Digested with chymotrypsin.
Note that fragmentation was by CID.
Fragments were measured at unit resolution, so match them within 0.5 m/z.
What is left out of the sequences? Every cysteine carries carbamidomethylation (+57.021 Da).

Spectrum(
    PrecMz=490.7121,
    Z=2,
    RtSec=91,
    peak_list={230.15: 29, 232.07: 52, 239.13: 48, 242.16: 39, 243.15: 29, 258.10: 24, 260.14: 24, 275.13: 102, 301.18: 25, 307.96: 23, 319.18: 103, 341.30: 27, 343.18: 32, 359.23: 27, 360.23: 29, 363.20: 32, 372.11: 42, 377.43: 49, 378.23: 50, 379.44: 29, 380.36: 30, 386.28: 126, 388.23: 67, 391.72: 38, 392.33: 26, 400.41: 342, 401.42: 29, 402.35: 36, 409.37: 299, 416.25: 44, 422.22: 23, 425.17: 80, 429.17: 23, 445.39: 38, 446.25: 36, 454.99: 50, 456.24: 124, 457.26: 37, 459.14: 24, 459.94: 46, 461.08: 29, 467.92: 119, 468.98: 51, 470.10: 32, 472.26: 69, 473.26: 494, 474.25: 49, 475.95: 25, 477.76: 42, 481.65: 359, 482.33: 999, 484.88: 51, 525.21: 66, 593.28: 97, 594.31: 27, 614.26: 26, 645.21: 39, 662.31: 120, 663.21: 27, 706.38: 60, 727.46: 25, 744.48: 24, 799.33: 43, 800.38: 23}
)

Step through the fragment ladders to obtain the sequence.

Neutral precursor mass: 979.410 Da, from m/z 490.7121 at charge 2+.

y ions, from the C-terminus, starting at water plus a proton (19.018):
y2 319.18: +300.16 = a gap that could be H + Y, or N + W
y3 456.24: +137.06 = H
y4 593.28: +137.04 = H
y5 706.38: +113.10 = L/I
From: last y ion; to: whole peptide (MH+); difference: 274.04 = a gap that could be C(+57.02) + N, or H + H

b-ion series, N-terminus onward, starting at 1.007 (a proton):
b2 275.13: +274.12 = a gap that could be C(+57.02) + N, or H + H
b3 388.23: +113.10 = L/I
b4 525.21: +136.98 = H
b5 662.31: +137.10 = H
b6 799.33: +137.02 = H
Taking water and the last b ion from MH+ leaves 163.08 = Y

Sequence with mass gaps: <gap 274.12>LHHHY. Any L could be I.

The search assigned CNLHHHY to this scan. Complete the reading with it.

C(+57.02)N accounts for the 274.12 gap (calc. 274.074).
Total: 979.408 Da calculated, 979.410 Da from the precursor.

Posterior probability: 99%
Labelled peaks: 481.65 (prec-H2O²⁺); 400.41 (b6²⁺); 456.24 (y3); 662.31 (b5); 319.18 (y2); 275.13 (b2); 593.28 (y4); 388.23 (b3); 525.21 (b4); 706.38 (y5); 799.33 (b6); 457.26 (y3 iso1); 360.23 (a3); 663.21 (b5 iso1); 594.31 (y4 iso1); 301.18 (y2-H2O); 258.10 (b2-NH3); 800.38 (b6 iso1)